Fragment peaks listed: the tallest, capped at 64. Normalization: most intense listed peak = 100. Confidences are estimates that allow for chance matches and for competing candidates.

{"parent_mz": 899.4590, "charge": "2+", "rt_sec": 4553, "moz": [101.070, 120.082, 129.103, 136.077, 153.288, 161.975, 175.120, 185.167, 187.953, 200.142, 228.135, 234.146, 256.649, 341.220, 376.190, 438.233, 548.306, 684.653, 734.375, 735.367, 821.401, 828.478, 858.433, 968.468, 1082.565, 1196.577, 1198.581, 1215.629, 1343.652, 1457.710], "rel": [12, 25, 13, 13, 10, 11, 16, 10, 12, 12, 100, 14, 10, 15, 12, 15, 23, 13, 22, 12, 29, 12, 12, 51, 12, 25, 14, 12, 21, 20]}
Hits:
#1 LNINFDIFSGESQVSK, probability 0.99
PTMs: none
Chemical formula: C80H124N20O27
Calculated monoisotopic mass: 1796.8945 Da
Error: +5.0 ppm
Share of listed intensity explained: 70%
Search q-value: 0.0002
Protein match: Arginine--tRNA ligase, mitochondrial (MSR1, P38714)
Position in protein: 320-335
Taxon: Saccharomyces cerevisiae
Identified fragments: 234.146 is y2 | 548.306 is y5 | 734.375 is y7 | 821.401 is y8 | 968.468 is y9 | 1196.577 is y11 | 1343.652 is y12 | 1457.710 is y13 | 228.135 is b2 | 341.220 is b3 | 129.103 is y1-18 | 438.233 is b4-17 | 200.142 is a2 | 376.190 is int(FDI) | 101.070 is immonium Q | 120.082 is immonium F

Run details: Species: Saccharomyces cerevisiae. Percoll-gradient purified mitochondria from YPGlyA-grown cells, guanidine lysis, acetone precipitation, tryptic digestion; Evosep One with Orbitrap Exploris 480, DDA positive mode; searches include phosphoadenosine (HKSTY) and phosphorylation variable modifications. Sample details: material: mitochondria; genotype: wild type; method: Orbitrap Exploris 480, DDA positive mode. The peptides come from proteins digested with trypsin. Fragmentation by HCD.